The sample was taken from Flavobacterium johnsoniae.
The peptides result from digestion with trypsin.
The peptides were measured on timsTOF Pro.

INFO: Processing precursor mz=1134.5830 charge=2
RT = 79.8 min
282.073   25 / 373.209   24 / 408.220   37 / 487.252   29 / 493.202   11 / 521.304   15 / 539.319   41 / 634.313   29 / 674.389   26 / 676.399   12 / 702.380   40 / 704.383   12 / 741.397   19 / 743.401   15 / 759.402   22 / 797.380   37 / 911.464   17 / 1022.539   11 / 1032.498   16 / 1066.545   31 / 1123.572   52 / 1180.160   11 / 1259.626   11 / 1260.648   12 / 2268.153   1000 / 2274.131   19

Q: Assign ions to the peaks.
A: y3+ +PEK = 373.209, y4+ +N = 487.252, y5+ +F = 634.313, y6+ +Y = 797.380, y9+ +GVL = 1066.545, y10+ +G = 1123.572, b6+ = 539.319, b7+ +Y = 702.380, b8+ +G = 759.402, b11+ +SDA = 1032.498, b14+ +LGG = 1259.626, b5-H2O+ = 408.220, b6-H2O+ = 521.304, b8-H2O+ = 741.397, a7+ = 674.389, precursor+ = 2268.153

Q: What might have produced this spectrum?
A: GPASLLYGSDALGGVLYFNPEK
Reliability: 0.99

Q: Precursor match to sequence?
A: The calculated m/z equals 1134.5810; accordingly, the error equals +1.8 ppm.

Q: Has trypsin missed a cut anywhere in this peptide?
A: There are none.